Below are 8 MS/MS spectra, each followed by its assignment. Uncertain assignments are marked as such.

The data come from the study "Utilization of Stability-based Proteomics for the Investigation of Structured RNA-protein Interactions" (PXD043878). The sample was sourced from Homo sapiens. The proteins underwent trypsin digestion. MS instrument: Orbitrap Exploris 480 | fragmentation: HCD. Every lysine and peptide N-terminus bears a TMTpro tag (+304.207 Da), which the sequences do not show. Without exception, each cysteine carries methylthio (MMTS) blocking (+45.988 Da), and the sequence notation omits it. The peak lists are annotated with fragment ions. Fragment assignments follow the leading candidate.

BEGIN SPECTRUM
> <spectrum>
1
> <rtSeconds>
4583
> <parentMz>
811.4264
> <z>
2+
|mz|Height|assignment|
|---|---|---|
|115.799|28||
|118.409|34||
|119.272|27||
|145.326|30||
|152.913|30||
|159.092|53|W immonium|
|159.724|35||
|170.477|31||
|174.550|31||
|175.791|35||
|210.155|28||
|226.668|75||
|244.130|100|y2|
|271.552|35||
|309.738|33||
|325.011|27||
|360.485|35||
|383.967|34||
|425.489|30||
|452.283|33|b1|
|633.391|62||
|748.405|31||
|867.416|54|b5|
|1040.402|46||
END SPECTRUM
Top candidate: FGDQDVWILPQ, probability 50%
Neutral mass: 1620.838 Da

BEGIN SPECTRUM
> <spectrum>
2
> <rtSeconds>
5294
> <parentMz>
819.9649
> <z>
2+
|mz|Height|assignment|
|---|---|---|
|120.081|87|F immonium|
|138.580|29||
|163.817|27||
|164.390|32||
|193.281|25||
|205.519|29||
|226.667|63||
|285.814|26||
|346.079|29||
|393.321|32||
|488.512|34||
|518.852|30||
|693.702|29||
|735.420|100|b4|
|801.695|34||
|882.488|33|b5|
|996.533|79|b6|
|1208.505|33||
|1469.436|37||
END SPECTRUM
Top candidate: LTTDFNVIVEAL, probability 65%
Neutral mass: 1637.915 Da

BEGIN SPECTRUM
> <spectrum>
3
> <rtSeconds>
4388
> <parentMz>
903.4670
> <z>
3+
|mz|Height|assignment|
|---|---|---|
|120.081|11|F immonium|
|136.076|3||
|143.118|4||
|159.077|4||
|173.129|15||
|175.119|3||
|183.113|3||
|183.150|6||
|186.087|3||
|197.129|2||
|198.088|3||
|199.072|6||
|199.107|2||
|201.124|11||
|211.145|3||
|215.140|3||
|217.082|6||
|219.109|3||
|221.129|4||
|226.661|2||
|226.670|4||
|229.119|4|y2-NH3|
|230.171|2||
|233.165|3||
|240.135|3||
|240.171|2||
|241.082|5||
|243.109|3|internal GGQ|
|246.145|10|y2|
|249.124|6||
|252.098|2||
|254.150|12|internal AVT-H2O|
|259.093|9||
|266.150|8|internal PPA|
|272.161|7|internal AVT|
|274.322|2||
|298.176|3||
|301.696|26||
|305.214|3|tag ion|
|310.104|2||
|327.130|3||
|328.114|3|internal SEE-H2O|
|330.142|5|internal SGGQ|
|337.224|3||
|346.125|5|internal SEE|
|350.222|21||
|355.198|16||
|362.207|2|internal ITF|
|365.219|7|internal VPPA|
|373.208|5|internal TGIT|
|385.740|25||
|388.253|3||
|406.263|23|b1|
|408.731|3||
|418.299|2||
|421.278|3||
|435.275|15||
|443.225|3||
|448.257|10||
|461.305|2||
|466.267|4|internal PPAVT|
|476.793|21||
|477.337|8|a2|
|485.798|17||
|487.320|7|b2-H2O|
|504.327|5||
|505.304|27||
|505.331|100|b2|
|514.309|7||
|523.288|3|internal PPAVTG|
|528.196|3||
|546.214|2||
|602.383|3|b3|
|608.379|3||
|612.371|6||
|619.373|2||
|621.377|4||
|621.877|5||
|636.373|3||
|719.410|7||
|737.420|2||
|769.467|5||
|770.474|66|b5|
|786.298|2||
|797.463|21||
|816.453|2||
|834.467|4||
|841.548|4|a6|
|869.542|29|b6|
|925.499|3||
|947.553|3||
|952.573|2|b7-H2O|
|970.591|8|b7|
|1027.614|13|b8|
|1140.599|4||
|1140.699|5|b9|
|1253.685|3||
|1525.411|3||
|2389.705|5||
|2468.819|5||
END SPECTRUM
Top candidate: TVPPAVTGITFLSGGQSEEEASIN, probability 90%
Calculated monoisotopic mass: 2707.3877 Da
Neutral mass: 2707.379 Da
Termini: one end was not made by the enzyme

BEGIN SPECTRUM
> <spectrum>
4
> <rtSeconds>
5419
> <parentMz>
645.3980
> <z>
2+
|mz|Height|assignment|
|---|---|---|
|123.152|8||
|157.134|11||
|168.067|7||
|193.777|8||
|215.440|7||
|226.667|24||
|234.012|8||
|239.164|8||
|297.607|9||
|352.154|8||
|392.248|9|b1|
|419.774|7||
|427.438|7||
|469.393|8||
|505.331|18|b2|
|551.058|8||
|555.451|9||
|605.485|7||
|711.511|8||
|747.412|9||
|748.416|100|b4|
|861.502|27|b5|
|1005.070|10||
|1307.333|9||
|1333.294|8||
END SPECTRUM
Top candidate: SLQDIIAIL, probability 95%
Calculated monoisotopic mass: 1288.7927 Da
Neutral mass: 1288.781 Da
Termini: one end was not made by the enzyme

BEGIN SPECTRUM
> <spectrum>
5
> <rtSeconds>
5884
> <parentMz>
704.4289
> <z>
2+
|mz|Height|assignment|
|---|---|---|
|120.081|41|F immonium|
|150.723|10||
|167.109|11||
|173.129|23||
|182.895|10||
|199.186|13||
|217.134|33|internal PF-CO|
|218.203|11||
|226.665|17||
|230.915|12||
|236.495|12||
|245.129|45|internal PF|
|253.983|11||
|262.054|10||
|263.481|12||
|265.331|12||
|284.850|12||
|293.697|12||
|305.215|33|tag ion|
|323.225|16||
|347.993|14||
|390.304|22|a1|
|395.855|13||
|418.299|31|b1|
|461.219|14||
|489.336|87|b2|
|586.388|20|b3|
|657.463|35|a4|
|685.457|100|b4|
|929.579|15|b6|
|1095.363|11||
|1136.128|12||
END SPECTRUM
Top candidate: LAPVPFFSLL, probability 98%
Calculated monoisotopic mass: 1406.8498 Da
Neutral mass: 1406.843 Da
Termini: one end was not made by the enzyme

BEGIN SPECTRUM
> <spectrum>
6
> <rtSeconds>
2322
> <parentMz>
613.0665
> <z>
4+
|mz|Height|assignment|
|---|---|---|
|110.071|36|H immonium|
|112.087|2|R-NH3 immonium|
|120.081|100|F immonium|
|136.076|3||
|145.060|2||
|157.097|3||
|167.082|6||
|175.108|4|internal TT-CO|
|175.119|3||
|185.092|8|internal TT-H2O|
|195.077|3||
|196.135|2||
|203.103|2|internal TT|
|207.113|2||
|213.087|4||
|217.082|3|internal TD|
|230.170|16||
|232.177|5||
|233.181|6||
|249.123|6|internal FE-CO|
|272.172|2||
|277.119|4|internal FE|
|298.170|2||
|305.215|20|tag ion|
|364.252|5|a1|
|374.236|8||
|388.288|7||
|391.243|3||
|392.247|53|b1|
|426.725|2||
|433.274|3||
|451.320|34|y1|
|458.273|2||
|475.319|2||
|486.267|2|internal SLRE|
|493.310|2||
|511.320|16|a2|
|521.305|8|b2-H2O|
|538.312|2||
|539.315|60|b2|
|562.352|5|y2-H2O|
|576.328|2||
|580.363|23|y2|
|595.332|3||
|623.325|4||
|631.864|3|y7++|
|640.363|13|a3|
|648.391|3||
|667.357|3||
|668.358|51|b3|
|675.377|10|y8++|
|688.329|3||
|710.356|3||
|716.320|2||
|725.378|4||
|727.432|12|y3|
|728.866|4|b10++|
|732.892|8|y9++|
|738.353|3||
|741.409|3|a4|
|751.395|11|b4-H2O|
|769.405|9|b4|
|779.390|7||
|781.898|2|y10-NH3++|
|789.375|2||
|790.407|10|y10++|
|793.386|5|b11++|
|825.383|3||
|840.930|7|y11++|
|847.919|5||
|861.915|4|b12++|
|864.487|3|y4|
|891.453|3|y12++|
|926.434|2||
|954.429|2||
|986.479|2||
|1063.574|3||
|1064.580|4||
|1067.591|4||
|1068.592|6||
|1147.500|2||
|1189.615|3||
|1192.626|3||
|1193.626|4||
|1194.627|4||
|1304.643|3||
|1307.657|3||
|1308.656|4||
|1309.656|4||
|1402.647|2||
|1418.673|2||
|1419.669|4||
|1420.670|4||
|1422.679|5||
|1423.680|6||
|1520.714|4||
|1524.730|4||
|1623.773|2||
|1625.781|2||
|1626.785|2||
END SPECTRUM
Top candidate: SFETTDDSLREHFEK, probability 99%
Calculated monoisotopic mass: 2448.2418 Da
Neutral mass: 2448.237 Da
Termini: one end was not made by the enzyme

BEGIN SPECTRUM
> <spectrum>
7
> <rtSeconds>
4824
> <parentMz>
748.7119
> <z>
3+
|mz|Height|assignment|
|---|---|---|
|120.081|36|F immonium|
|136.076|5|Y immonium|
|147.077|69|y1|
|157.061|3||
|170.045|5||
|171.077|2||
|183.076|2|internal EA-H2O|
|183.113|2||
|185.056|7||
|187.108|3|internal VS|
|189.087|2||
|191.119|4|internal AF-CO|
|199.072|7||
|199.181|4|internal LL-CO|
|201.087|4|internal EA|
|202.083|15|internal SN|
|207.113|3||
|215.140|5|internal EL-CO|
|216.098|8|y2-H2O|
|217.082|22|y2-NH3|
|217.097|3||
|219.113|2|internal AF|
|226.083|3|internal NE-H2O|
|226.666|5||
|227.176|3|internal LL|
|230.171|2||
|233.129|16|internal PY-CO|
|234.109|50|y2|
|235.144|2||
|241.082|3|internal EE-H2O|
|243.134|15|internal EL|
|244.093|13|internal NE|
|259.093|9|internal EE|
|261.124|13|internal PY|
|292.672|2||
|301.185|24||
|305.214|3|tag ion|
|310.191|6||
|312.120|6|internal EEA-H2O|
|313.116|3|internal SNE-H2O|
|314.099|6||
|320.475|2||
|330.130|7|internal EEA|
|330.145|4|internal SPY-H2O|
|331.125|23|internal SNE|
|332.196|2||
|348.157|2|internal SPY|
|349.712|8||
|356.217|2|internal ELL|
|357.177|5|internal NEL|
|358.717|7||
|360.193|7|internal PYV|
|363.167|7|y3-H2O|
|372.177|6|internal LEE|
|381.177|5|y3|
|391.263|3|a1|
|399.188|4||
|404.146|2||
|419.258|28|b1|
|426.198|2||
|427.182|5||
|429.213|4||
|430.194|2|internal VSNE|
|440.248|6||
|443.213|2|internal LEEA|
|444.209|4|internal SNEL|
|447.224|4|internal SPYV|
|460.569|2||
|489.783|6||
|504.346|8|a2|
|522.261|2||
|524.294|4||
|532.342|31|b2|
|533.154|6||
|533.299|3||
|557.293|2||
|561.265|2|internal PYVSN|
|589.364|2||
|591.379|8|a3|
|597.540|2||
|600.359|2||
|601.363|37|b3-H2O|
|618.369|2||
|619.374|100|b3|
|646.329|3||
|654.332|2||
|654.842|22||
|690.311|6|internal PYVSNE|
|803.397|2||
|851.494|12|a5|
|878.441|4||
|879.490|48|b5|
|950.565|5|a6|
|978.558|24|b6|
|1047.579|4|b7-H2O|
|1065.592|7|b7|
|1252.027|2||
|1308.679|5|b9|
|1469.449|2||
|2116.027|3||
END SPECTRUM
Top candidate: NLSPYVSNELLEEAFSQ, probability 99%
Calculated monoisotopic mass: 2243.1282 Da
Neutral mass: 2243.114 Da
Termini: one end was not made by the enzyme

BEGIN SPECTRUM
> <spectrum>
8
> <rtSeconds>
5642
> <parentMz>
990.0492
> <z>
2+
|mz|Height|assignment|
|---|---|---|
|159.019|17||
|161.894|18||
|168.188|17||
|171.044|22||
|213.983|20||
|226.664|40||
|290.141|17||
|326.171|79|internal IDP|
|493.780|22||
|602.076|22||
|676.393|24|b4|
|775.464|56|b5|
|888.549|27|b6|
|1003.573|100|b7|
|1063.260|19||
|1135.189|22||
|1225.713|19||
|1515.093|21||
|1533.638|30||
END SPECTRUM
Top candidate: SLGNVIDPLDVIYGIS, probability 90%
Calculated monoisotopic mass: 1978.0947 Da
Neutral mass: 1978.084 Da
Termini: one end was not made by the enzyme